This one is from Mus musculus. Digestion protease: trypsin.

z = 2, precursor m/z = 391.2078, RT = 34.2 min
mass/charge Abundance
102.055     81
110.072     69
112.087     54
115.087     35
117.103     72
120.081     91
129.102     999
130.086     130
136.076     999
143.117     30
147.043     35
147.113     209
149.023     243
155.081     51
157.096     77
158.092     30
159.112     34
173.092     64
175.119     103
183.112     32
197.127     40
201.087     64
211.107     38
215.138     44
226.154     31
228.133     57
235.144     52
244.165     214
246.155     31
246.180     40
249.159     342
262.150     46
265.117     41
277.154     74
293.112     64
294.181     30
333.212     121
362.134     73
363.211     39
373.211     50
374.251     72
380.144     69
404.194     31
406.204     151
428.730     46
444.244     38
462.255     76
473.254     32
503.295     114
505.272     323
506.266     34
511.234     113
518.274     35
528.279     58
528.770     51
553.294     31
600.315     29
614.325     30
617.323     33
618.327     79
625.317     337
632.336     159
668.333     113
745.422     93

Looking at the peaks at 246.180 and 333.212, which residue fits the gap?
That is a gap of 87.032, so it matches serine (S) (residue mass 87.032).

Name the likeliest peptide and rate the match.
GVYESVK
Reliability: very high, 98%
Next best: none close

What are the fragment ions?
y1 147.113
y2 246.180
y3 333.212
y4 462.255
y5 625.317
b2 157.096
y1-NH3 130.086
y4-H2O 444.244
a2 129.102
internal YE-CO 265.117
internal YE 293.112
internal YES-H2O 362.134
internal YES 380.144
E immonium 102.055
Y immonium 136.076
Apparently also in the isolation window: VQAELEEARK (3+), giving b2 228.133, y3 374.251, y4 503.295, y5 632.336, y6 745.422